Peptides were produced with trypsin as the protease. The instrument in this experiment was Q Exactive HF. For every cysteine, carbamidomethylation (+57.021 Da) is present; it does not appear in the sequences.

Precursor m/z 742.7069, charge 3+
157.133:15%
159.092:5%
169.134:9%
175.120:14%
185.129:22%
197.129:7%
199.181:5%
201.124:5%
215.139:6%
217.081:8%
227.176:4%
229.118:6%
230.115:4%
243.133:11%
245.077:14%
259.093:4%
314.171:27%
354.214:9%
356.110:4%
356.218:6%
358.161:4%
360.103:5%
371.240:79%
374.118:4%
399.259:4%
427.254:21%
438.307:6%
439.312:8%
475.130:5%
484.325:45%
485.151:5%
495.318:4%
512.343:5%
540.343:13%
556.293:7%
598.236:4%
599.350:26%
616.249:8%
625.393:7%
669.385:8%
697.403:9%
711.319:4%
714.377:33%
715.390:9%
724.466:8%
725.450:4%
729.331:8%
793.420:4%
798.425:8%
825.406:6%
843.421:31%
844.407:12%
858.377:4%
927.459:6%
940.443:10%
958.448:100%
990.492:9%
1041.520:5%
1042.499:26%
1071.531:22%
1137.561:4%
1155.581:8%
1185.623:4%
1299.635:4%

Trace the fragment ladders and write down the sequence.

The precursor ion (m/z 742.7069, charge 3+) has a neutral mass of 2225.099 Da.

The y ions, taken from the C-terminus, build up from water plus a proton (19.018):
y1 175.120: +156.102 = R
y3 371.240: +196.120 = a gap that fits P + V (order open)
y4 484.325: +113.085 = L/I
y5 599.350: +115.025 = D
y6 714.377: +115.027 = D
y7 843.421: +129.044 = E
y8 958.448: +115.027 = D
y9 1071.531: +113.083 = L/I
y11 1299.635: +228.104 = a gap that fits D + L/I, or E + V, or M + P, or N + N (order open)
Last y ion to MH+: 926.47 = residues left unassigned

b series, N-terminal residue first, counted from a proton (1.007):
b2 185.129: +184.122 = a gap that fits A + L/I (order open)
b3 314.171: +129.042 = E
b4 427.254: +113.083 = L/I
b5 540.343: +113.089 = L/I
b6 669.385: +129.042 = a mass that would fit E
b7 798.425: +129.040 = E
b8 927.459: +129.034 = E
b9 1042.499: +115.040 = D
b10 1155.581: +113.082 = L/I

These steps get as far as [gap 184.122]ELL[gap 129.042]EEDLLDEDDL[gap 196.120]R, leaving the gaps open. Read L as L or I.

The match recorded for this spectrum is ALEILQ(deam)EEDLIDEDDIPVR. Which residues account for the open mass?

AL weighs 184.121, for the gap of 184.122.
Q(deam) weighs 129.043, for the gap of 129.042.
PV weighs 196.121, for the gap of 196.120.
Calculated mass 2225.095 Da; observed 2225.099 Da.

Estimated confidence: 99%
Assigned peaks: 157.133 is a2, 169.134 is int. PV-CO, 175.120 is y1, 185.129 is b2, 197.129 is int. PV, 199.181 is int. IL-CO, 201.124 is int. DL-CO, 215.139 is int. LE-CO, 217.081 is int. ED-CO, 227.176 is int. IL, 229.118 is int. DL, 243.133 is int. LE, 245.077 is int. ED, 259.093 is int. Q(deam)E, 314.171 is b3, 354.214 is y3-NH3, 356.110 is int. EED-H2O, 356.218 is int. LEI, 358.161 is int. EDL, 360.103 is int. DED, 371.240 is y3, 374.118 is int. EED, 399.259 is a4, 427.254 is b4, 475.130 is int. DEDD, 484.325 is y4, 512.343 is a5, 540.343 is b5, 599.350 is y5, 669.385 is b6, 714.377 is y6, 798.425 is b7, 825.406 is y7-H2O, 843.421 is y7, 927.459 is b8, 940.443 is y8-H2O, 958.448 is y8, 1042.499 is b9, 1071.531 is y9, 1137.561 is b10-H2O, 1155.581 is b10, 1299.635 is y11